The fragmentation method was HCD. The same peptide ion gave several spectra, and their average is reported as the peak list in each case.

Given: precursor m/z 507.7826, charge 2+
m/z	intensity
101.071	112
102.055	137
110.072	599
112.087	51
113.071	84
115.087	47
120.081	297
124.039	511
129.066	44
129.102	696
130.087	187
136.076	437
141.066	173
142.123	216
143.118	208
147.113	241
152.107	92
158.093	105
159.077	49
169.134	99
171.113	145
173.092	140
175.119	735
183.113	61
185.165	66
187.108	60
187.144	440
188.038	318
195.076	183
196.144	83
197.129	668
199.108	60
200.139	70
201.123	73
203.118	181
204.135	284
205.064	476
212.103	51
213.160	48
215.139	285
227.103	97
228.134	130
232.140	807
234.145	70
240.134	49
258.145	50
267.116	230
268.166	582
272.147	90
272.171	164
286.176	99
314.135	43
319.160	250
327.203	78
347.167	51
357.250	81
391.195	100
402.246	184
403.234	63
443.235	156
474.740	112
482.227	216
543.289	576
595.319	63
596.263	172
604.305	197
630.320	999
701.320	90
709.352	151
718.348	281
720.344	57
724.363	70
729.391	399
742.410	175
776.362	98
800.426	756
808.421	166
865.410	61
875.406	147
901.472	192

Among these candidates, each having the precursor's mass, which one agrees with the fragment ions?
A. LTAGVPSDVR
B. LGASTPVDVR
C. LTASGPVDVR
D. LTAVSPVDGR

D: LTAVSPVDGR. Ion matches (b and y): 6 for A, 3 for B, 6 for C and 11 for D.

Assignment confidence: confident
Fragment annotation: immonium R-NH3 at 112.087, y1-NH3 at 158.093, y1 at 175.119, a2 at 187.144, b2-H2O at 197.129, b2 at 215.139, y2 at 232.140, AVS-H2O internal at 240.134, AVS internal at 258.145, b3-H2O at 268.166, y5++ at 272.147, b3 at 286.176, y3 at 347.167, y5 at 543.289, y6 at 630.320, y7 at 729.391, y8 at 800.426, y9 at 901.472